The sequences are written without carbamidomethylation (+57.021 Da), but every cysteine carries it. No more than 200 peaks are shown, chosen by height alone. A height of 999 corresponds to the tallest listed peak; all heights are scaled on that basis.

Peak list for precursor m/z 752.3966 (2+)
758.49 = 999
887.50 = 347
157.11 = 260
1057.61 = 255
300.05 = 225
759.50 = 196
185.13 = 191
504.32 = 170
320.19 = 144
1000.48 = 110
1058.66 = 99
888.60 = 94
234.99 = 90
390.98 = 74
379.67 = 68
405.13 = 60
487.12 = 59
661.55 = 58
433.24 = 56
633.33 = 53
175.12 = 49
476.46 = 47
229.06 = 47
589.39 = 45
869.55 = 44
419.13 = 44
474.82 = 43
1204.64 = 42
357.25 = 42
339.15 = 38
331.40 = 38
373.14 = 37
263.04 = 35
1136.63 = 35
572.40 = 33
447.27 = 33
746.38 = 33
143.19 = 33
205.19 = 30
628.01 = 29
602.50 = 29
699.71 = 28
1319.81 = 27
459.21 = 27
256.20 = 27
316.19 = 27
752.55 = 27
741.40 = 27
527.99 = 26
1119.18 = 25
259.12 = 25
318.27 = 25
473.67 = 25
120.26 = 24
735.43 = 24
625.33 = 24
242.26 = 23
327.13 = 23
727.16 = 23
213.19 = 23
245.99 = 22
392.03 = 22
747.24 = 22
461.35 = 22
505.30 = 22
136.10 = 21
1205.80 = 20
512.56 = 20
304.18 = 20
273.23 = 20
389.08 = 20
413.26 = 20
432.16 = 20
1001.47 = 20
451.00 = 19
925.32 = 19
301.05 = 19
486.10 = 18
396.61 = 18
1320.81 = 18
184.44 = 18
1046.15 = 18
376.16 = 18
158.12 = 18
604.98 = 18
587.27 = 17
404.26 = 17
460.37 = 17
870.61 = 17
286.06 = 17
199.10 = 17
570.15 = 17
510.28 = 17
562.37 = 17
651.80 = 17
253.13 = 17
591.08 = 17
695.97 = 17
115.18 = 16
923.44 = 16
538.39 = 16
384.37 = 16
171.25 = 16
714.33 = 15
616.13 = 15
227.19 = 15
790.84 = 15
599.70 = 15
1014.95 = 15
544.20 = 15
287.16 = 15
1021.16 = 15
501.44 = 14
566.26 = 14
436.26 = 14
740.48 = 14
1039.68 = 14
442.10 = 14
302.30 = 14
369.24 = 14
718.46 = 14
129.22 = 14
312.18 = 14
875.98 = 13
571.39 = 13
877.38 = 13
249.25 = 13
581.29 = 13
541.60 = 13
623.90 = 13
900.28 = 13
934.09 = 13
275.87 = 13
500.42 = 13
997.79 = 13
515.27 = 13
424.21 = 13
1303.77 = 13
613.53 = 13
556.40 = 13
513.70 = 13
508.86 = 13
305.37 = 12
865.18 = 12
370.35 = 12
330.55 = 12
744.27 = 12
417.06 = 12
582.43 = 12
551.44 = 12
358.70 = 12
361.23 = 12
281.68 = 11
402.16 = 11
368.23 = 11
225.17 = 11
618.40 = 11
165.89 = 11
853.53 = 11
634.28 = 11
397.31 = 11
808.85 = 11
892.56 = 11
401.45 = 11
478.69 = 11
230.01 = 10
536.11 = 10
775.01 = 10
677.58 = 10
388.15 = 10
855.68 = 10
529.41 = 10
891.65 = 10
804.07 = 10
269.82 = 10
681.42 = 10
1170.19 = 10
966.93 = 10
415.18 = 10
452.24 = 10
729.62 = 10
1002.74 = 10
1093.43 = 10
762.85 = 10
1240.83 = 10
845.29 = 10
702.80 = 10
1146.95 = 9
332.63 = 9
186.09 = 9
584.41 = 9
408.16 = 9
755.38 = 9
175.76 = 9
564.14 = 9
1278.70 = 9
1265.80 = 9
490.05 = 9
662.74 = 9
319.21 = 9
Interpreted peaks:
y1 +R 175.12
y2 +E 304.18
y6 758.49
y7 +E 887.50
y8 +I 1000.48
y9 +G 1057.61
y10 +F 1204.64
y11 +D 1319.81
b2 +AI 185.13
b3 +D 300.05
b4 +F 447.27
b5 +G 504.32
b7 +IE 746.38
y3-H2O 433.24
y6-NH3 741.40
y7-H2O 869.55
a6 589.39
y1-H2O or a2 157.11
immonium F 120.26
b5 isotope 505.30
y6 isotope 759.50
y7-H2O isotope 870.61
y7 isotope 888.60
y8 isotope 1001.47
y9 isotope 1058.66
y10 isotope 1205.80
y11 isotope 1320.81
Sequence: AIDFGIEPPLFER
Confidence: 99%
Elemental formula: C71H106N16O20; Error: +1.1 ppm; Cleavages seen: 8 of 12; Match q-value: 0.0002; Neutral mass: 1502.779 Da; Stretches of unproven order: A1-I2, P8-F11

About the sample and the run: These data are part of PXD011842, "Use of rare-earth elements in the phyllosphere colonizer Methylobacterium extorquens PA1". Taxonomy: Methylorubrum extorquens PA1. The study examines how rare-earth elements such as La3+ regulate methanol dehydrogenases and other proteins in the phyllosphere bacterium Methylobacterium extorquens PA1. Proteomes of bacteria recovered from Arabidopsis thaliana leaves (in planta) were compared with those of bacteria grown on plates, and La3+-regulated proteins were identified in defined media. Recorded for this sample: strain: PA1; material: bacterial cells. Digested with trypsin. How were the spectra acquired? On Orbitrap Fusion, using HCD. Fragment masses are of low resolution, good to about 0.5 m/z.